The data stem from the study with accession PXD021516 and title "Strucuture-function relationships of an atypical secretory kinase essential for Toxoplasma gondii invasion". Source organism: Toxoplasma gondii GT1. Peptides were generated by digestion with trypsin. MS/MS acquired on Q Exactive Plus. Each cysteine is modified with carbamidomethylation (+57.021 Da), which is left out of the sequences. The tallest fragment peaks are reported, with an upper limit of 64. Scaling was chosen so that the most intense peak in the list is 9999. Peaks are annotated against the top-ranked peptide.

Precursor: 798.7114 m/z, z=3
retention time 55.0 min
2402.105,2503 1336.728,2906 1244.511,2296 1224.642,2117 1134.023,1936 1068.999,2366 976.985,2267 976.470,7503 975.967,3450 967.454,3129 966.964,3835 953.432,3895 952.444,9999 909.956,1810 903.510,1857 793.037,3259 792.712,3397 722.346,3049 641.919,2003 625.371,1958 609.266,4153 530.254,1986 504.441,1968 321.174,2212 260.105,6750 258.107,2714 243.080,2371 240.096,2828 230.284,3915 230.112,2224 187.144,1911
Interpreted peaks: 230.112 a(2), 240.096 b(2)-H2O, 258.107 b(2), 321.174 y(3), 609.266 y(5), 722.346 y(6), 792.712 precursor-H2O³⁺, 793.037 precursor-NH3³⁺, 952.444 y(8), 966.964 y(16)-H2O²⁺, 967.454 y(16)-NH3²⁺, 975.967 y(16)²⁺, 976.470 y(16)²⁺ iso1, 1068.999 y(17)²⁺
Best hit: QEWPDRWPSFITEICQSSK
P(correct): 90%
Modified residues: only the fixed ones
Calculated mass: 2393.1110 Da
Protein's organism: Toxoplasma gondii